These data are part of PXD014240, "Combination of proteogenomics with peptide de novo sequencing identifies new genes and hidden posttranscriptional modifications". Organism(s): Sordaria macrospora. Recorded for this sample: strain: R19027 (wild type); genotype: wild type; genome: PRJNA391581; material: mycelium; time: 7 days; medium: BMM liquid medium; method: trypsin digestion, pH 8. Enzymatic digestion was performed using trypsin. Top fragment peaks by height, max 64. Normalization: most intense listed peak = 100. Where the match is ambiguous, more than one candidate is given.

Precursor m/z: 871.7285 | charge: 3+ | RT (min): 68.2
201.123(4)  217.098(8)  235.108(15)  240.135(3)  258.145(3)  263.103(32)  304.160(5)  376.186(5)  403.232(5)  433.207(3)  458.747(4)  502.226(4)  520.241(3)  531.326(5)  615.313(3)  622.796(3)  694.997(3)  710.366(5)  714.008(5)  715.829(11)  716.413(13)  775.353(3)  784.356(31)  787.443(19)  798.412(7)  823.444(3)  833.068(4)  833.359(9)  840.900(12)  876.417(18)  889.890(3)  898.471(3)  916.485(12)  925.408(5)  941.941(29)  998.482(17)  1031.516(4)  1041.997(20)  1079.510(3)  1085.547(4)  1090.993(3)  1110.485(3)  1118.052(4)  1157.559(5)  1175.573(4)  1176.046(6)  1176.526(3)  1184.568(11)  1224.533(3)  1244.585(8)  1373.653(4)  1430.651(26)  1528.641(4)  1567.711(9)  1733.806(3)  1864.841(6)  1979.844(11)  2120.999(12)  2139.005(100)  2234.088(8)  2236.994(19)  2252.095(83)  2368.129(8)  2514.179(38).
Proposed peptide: FDLGSLMALHGES(+79.97)GSDEAGQKVER - good, 85%; alternatively FDLGSLMALHGESGS(+79.97)DEAGQKVER - speculative, 10%
These differ only in where the modification sits.
Calculated mass: 2612.1578 Da | Mass error: +2.2 ppm | Matched intensity: 55% | Backbone bonds with an ion: 16 of 23 | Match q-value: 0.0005 | Protein: Small ribosomal subunit protein eS1 (RPS1, A0A8S8ZXF1) | Residues: 223-246 | Protein's organism: Sordaria macrospora
Marked peaks for the first candidate: 201.123 is internal-SL | 235.108 is a2 | 240.135 is internal-LGS-H2O | 258.145 is internal-LGS | 263.103 is b2 | 304.160 is y2 | 376.186 is b3 | 403.232 is y3 | 433.207 is b4 | 458.747 is y8++ | 502.226 is b5-H2O | 520.241 is b5 | 531.326 is y4 | 615.313 is b6-H2O | 622.796 is y12-H3PO4++ | 715.829 is y14-H3PO4++ | 716.413 is y6 | 784.356 is y15-H3PO4++ | 787.443 is y7 | 833.359 is y15++ | 840.900 is y16-H3PO4++ | 876.417 is y17-H3PO4++ | 889.890 is y16++ | 898.471 is y8-H2O | 916.485 is y8 | 925.408 is y17++ | 941.941 is y18-H3PO4++ | 998.482 is y19-H3PO4++ | 1031.516 is y9 | 1041.997 is y20-H3PO4++ | 1085.547 is b10 | 1090.993 is y20++ | 1110.485 is y21-H2O++ | 1157.559 is y11-H2O | 1175.573 is y11 | 1176.046 is y22++ | 1184.568 is y23-H3PO4++ | 1224.533 is y23-H2O++ | 1244.585 is y12-H3PO4 | 1373.653 is y13-H3PO4 | 1430.651 is y14-H3PO4 | 1528.641 is y14 | 1567.711 is y15-H3PO4 | 2368.129 is y23-H3PO4